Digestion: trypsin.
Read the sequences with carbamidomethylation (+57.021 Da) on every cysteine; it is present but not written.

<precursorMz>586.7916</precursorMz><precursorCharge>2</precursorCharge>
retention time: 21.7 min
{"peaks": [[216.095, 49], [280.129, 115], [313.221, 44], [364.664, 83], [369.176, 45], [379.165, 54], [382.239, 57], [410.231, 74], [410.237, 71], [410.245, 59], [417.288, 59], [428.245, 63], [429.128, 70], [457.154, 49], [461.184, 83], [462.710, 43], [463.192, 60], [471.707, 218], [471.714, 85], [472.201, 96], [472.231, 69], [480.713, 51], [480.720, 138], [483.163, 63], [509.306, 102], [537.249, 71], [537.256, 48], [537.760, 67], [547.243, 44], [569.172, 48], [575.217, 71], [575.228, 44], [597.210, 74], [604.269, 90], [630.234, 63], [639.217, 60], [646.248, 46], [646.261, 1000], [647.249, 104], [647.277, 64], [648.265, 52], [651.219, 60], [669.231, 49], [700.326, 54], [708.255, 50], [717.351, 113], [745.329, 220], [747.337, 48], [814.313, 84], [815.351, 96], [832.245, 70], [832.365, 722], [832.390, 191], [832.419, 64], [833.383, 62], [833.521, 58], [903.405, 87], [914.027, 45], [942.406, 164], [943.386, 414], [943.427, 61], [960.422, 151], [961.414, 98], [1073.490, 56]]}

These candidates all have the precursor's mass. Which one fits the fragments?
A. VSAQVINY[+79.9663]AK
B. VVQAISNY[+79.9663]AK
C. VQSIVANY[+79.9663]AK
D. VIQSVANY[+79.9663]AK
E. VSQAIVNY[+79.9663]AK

Best fit: D
Series b and y, matched ions: 4 for A, 4 for B, 7 for C, 10 for D and 4 for E.

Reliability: 0.99
Matched peaks:
- y3, 461.184
- y4, 575.217
- y5, 646.261
- y6, 745.329
- y7, 832.365
- y8, 960.422
- y8^2, 480.713
- y9, 1073.490
- y9^2, 537.256
- b4, 428.245
- y8-18, 942.406
- y8-17, 943.386
- y8-18^2, 471.707
- y8-17^2, 472.201
- b4-18, 410.237
- b5-18, 509.306
- a3, 313.221